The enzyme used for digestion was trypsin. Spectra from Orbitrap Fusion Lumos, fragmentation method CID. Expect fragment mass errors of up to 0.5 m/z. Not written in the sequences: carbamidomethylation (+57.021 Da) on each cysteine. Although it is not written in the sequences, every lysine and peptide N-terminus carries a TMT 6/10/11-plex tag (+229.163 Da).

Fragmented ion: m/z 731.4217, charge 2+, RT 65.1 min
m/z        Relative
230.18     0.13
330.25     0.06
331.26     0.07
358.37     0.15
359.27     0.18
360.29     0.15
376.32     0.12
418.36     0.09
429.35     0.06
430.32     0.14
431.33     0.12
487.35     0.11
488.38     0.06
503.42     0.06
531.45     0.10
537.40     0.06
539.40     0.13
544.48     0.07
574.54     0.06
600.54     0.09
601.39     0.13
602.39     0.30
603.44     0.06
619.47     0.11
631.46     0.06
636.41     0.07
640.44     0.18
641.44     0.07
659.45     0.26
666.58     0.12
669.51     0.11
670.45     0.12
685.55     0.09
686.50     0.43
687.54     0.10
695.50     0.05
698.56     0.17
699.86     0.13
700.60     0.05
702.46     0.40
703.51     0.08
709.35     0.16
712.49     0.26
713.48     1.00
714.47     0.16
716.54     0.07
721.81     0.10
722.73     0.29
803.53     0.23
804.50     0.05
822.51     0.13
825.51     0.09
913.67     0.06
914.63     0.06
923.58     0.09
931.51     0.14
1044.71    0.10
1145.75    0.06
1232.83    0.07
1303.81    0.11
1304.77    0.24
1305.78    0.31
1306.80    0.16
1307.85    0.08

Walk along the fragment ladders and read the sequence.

Precursor: m/z 731.4217; charge: 2+; neutral mass: 1460.829 Da.

y ions in order from the C-terminus, measured from water plus a proton (19.018):
y1 376.32: +357.30 = K(+229.16)
y2 539.40: +163.08 = Y
y3 640.44: +101.04 = T
y4 803.53: +163.09 = Y
y5 931.51: +127.98 = Q
y6 1044.71: +113.20 = L/I
y7 1145.75: +101.04 = T
Remainder from the last y ion to MH+: 316.09 = S with the terminal +229.16

The b-ion series, read from the N-terminus, with a start of 1.007 (one proton):
b2 418.36: +417.35 = a gap that fits G + M, or S + T, after taking off the terminal +229.16 (order open)
b3 531.45: +113.09 = L/I
b4 659.45: +128.00 = Q
b5 822.51: +163.06 = Y
b6 923.58: +101.07 = T
Gap between the last b ion and the whole peptide (MH+, less water): 520.25 = a gap that fits K(+229.16) + Y (order open)

The matched peptide is STLQYTYK, calculated mass 1460.828 Da. The steps do not tell L from I, so the letters chosen there are not shown by the ladders.

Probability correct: 0.99
Annotation:
358.37,y(1)-H2O
359.27,y(1)-NH3
376.32,y(1)
418.36,b(2)
503.42,a(3)
531.45,b(3)
539.40,y(2)
631.46,a(4)
640.44,y(3)
659.45,b(4)
722.73,precursor-H2O^2+
803.53,y(4)
822.51,b(5)
913.67,y(5)-H2O
914.63,y(5)-NH3
923.58,b(6)
931.51,y(5)
1044.71,y(6)
1145.75,y(7)